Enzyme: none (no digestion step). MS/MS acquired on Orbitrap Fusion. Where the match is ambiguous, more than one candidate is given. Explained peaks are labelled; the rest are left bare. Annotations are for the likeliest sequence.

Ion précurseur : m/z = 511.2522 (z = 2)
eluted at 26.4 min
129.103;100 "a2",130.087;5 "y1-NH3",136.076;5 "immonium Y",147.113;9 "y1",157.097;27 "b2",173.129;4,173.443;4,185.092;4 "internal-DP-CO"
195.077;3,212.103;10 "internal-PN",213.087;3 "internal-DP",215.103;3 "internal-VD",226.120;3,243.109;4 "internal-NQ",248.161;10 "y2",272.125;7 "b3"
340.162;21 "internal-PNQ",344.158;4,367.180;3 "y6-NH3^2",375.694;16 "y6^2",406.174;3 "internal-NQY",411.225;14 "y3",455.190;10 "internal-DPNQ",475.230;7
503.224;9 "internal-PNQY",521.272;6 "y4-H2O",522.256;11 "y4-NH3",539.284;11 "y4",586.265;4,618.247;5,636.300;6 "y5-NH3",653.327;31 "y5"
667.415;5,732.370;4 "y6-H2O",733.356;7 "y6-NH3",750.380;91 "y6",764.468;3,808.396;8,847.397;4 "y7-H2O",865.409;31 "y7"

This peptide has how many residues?
The peptide is 9 residues long.

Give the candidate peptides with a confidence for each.
GVDPNQYTK
Estimated confidence: 99%
Next best: none

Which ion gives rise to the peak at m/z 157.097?
m/z 157.097 is identified as b2, representing the first 2 residues (GV), charge 1+.

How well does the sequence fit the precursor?
Calc. m/z 511.2511, error +2.2 ppm.

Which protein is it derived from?
BRCA1-A complex subunit RAP80 (UIMC1, Q96RL1), residues 286 to 294.